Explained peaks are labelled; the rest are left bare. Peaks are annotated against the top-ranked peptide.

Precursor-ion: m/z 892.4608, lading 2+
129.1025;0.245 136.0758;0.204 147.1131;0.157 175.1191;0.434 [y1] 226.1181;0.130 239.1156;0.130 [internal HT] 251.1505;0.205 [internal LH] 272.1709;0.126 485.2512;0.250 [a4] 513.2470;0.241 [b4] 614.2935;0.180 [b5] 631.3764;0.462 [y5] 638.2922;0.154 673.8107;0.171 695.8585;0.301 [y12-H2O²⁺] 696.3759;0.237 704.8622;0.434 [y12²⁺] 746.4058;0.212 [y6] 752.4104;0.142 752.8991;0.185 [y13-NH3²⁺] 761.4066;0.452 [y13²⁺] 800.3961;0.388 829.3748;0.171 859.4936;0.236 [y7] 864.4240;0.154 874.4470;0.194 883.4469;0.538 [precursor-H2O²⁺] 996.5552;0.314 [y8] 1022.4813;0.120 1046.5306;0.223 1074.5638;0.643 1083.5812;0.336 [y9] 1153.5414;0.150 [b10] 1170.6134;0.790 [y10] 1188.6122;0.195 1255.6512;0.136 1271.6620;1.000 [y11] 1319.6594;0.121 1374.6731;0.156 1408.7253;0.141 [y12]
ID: FDLHTSSHLDTLLER (prob. 99%)
Modifications: none | Elemental formula: C78H122N22O26 | Precursor mass error: +9.5 ppm | Intensity explained: 63% | Bond coverage: 10 of 14 | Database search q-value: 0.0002 | Protein's organism: Homo sapiens

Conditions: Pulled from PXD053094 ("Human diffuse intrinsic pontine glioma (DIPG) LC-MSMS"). The sample originates from Homo sapiens. Experimental condition: material: anti-Flag immunoprecipitate from whole-cell lysate; extract: Flag affinity pull-down, SDS-PAGE gel bands. Protein cleavage by trypsin. For these measurements the instrument was Q Exactive HF and fragmentation was done by HCD.